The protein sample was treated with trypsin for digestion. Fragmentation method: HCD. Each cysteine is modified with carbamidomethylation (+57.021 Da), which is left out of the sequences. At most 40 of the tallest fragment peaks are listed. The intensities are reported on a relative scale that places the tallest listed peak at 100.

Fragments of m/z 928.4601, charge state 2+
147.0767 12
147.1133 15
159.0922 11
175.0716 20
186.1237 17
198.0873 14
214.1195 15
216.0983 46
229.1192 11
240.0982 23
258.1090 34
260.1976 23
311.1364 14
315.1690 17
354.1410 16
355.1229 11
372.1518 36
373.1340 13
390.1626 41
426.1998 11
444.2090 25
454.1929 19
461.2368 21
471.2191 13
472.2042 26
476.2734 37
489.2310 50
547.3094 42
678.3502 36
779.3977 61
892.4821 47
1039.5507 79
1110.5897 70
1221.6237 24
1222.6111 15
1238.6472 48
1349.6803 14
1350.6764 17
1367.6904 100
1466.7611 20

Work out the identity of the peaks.
147.1133 (y1+ +K), 260.1976 (y2+ +I), 476.2734 (y4+ +SE), 547.3094 (y5+ +A), 678.3502 (y6+ +M), 779.3977 (y7+ +T), 892.4821 (y8+ +L), 1039.5507 (y9+ +F), 1110.5897 (y10+ +A), 1238.6472 (y11+ +Q), 1367.6904 (y12+ +E), 1466.7611 (y13+ +V), 175.0716 (b2+ +SS), 390.1626 (b4+ +TN), 489.2310 (b5+ +V), 1221.6237 (y11-NH3+), 1349.6803 (y12-H2O+), 258.1090 (b3-H2O+), 372.1518 (b4-H2O+), 373.1340 (b4-NH3+), 471.2191 (b5-H2O+), 472.2042 (b5-NH3+), 147.0767 (a2+), 461.2368 (a5+), 186.1237 (int NV-CO), 198.0873 (int TN-H2O), 214.1195 (int NV), 216.0983 (int TN), 229.1192 (int VE), 315.1690 (int TNV), 444.2090 (int TNVE), 1350.6764 (y12-H2O+ M+1)

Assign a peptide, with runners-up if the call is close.
SSTNVEQAFLTMASEIK [99%]

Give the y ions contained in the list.
y1, y2, y4, y5, y6, y7, y8, y9, y10, y11, y12 and y13.

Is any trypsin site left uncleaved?
There are none.